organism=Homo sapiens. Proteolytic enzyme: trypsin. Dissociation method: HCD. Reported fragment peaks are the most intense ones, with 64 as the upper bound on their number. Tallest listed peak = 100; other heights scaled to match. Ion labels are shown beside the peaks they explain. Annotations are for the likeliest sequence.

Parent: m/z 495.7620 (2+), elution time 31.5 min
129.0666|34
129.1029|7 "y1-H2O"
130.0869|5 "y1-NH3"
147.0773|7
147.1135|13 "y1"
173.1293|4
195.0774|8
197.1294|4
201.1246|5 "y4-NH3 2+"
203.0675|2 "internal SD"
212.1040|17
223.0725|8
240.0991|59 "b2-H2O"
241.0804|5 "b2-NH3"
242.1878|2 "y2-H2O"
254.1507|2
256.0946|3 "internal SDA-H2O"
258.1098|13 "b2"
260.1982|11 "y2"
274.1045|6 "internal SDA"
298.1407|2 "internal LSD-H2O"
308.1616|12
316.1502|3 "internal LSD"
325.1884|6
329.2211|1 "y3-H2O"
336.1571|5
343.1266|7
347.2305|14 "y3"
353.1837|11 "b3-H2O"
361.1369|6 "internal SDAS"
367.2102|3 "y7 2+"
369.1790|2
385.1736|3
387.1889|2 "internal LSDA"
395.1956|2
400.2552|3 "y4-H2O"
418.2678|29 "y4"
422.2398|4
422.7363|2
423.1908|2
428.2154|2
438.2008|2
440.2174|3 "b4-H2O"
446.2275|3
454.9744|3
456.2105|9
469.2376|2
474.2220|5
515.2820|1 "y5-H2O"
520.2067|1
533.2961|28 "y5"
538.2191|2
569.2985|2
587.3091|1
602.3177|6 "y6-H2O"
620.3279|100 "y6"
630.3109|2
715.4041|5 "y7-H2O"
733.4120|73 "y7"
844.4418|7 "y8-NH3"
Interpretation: EQLSDASLK
Confidence in the match: 0.99
Alternative assignments: none close
Mods: none; Monoisotopic mass: 989.5029 Da; Mass error: +6.6 ppm; Taxon: Homo sapiens; Precursor neutral mass: 989.509 Da; Order not shown by the fragments: E1-Q2